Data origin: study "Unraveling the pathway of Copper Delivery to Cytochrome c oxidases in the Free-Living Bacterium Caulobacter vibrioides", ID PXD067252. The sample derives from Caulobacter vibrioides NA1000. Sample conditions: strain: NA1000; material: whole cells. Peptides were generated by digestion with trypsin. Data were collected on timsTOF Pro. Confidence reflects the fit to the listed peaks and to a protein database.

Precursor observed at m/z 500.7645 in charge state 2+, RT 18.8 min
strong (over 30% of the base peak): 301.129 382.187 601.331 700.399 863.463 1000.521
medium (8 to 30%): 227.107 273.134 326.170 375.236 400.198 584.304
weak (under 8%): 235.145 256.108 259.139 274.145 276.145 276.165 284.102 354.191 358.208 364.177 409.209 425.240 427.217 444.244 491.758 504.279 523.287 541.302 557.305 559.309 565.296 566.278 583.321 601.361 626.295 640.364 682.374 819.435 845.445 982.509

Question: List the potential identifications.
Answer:
1) HYVPEVTR [99%]

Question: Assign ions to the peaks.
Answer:
m/z 259.139: y2-NH3+
m/z 273.134: a2+
m/z 276.165: y2+
m/z 301.129: b2+
m/z 326.170: int VPE
m/z 358.208: y3-NH3+
m/z 375.236: y3+
m/z 382.187: b3-H2O+
m/z 400.198: b3+
m/z 425.240: int VPEV
m/z 427.217: int PEVT
m/z 491.758: parent-H2O++
m/z 504.279: y4+
m/z 583.321: y5-H2O+
m/z 584.304: y5-NH3+
m/z 601.331: y5+
m/z 626.295: b5+
m/z 700.399: y6+
m/z 845.445: y7-H2O+
m/z 863.463: y7+
m/z 1000.521: parent+

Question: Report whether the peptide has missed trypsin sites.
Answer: Missed cleavages: none.

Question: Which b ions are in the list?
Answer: b2, b3 and b5.